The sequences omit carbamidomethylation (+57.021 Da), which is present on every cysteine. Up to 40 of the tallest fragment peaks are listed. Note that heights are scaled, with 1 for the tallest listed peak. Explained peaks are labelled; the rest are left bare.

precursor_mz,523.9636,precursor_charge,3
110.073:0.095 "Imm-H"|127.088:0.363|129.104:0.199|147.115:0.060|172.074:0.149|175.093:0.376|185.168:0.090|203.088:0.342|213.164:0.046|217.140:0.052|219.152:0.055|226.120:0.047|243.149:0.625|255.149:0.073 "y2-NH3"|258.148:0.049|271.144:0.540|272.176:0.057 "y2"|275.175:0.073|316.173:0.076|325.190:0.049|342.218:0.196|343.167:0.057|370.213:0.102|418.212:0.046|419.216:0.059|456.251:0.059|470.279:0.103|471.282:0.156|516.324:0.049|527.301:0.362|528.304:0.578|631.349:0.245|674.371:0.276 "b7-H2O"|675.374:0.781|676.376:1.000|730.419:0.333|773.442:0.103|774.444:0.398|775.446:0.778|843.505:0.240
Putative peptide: LAAHADLAHEVGIPR (weak)

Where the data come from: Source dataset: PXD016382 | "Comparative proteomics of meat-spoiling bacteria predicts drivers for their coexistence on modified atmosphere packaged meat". The sample: material: bacterial cells; medium: meat simulation medium; time: exponential growth phase. Proteolysis was carried out with trypsin. Acquisition: HCD on Q Exactive HF-X.